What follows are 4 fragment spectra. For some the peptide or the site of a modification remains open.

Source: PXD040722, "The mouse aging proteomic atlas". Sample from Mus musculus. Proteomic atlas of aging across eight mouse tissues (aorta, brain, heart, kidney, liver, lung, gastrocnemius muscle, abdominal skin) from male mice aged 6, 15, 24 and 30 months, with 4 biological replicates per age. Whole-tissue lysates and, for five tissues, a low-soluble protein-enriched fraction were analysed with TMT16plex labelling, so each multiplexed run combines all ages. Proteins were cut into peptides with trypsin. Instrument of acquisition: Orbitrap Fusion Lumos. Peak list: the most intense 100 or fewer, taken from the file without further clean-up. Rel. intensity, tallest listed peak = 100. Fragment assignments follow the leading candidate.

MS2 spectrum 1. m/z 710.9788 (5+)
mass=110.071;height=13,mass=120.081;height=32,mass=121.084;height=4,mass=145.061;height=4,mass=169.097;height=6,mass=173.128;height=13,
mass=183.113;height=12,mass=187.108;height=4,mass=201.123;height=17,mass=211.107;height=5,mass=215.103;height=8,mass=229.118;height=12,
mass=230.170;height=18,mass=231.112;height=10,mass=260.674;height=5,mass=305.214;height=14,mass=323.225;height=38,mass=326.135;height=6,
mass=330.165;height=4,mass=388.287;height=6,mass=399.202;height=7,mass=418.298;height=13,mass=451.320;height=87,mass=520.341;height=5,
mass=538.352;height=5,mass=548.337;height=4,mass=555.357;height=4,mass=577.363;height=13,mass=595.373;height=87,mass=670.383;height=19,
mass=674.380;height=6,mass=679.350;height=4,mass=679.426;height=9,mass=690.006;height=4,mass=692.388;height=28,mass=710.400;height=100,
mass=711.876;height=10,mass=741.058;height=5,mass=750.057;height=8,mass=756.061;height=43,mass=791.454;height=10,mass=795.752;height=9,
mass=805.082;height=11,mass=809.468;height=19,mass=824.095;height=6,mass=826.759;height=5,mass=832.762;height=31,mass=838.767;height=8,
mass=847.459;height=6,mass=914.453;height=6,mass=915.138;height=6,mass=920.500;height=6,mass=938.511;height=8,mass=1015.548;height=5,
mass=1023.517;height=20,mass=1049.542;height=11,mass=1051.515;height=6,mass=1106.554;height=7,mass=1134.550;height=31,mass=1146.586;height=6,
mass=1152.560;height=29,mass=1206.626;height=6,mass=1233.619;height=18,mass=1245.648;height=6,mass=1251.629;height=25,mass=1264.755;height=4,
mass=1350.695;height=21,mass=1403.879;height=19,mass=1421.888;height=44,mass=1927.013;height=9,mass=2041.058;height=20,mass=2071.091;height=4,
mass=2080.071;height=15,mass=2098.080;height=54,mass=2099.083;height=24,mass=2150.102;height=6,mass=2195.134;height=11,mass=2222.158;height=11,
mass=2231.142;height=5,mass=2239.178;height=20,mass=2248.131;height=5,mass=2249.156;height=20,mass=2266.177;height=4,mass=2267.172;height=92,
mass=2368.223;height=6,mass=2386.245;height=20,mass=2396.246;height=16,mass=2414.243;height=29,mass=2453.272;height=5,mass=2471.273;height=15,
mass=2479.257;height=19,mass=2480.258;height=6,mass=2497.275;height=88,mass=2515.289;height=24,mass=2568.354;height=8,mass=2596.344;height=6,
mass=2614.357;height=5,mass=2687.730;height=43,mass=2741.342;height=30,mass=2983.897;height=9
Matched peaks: no ion series assigned
Matches: unidentified

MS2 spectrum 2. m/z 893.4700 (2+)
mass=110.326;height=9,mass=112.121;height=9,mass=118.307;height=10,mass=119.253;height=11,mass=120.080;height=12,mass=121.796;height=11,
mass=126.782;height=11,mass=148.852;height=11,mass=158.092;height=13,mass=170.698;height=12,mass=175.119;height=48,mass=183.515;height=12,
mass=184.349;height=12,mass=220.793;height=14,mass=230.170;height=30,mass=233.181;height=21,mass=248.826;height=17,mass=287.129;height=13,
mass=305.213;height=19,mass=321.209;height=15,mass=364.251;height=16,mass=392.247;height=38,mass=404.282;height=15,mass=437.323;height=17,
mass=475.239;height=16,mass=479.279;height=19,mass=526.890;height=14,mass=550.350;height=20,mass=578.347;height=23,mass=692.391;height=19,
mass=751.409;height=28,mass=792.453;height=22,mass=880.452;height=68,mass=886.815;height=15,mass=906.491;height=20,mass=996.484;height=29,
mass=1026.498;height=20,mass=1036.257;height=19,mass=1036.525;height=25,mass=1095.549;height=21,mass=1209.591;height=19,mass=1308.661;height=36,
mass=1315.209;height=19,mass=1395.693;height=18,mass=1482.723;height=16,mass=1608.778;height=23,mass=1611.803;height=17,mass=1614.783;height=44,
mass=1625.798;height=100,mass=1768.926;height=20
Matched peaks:
175.119,y1
751.409,y7
880.452,y8
392.247,b1
479.279,b2
578.347,b3
692.391,b4
906.491,b6
158.092,y1-NH3
364.251,a1
550.350,a3
120.080,F immonium
305.213,tag ion
Matches:
1. [TMTpro]-SSVNVDEAFSSLAR (strong, 90%)
Precursor mass error: +1.4 ppm
Bonds covered: 7 of 13
Organism: Mus musculus

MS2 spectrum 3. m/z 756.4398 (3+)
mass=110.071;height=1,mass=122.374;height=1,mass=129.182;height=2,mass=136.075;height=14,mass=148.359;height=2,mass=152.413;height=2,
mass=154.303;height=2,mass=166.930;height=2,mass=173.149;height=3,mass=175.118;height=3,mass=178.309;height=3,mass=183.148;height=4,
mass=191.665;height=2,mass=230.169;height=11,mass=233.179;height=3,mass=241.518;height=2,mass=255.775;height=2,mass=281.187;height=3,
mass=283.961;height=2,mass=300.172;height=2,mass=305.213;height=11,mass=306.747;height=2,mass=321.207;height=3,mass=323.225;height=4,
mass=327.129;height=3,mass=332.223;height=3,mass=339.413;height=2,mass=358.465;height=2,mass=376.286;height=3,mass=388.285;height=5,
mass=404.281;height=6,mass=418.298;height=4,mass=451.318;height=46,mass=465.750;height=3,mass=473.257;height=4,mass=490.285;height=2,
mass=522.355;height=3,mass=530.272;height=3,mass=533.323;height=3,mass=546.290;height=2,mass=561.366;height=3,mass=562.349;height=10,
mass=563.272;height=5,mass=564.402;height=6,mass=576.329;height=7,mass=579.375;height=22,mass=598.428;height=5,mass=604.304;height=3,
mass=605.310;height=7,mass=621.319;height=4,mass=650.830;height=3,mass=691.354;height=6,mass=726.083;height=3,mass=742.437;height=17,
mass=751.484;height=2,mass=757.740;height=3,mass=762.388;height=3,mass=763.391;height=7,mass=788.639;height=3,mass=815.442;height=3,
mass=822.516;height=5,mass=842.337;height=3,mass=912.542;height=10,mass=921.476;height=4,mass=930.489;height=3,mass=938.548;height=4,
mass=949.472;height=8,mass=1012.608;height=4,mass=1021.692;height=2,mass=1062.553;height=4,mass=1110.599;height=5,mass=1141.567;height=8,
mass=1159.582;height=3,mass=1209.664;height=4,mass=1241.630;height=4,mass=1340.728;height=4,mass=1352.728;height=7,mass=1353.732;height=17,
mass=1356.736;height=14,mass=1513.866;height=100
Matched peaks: no ion series assigned
Matches: not identified

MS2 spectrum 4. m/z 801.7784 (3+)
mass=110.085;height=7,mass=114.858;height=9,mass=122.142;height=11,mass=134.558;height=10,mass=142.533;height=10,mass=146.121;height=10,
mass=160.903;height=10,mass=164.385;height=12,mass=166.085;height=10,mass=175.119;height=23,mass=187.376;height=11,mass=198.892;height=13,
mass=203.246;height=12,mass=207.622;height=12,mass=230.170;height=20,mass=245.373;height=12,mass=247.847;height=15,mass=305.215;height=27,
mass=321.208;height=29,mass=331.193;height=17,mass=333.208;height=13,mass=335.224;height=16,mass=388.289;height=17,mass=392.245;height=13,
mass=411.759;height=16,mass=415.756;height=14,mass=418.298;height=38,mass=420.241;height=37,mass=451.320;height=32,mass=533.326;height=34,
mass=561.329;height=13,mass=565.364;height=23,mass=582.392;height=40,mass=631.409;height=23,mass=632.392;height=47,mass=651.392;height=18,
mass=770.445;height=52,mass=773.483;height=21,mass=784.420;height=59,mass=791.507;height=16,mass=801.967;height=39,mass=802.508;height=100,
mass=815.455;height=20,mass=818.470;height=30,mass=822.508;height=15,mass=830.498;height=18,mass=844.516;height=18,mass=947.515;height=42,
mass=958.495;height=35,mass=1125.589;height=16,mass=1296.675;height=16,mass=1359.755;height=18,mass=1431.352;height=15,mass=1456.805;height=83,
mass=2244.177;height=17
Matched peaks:
175.119,y1
822.508,y4
411.759,y4 2+
1359.755,y9
1456.805,y10
420.241,b1
533.326,b2
632.392,b3
818.470,b4
947.515,b5
784.420,y11-H2O 2+
392.245,a1
305.215,tag ion
Matches:
1. [TMTpro]-DIVWEPPVEPDNTK[TMTpro]R (strong, 95%)
Precursor mass error: +1.8 ppm
Bonds covered: 8 of 14
Organism: Mus musculus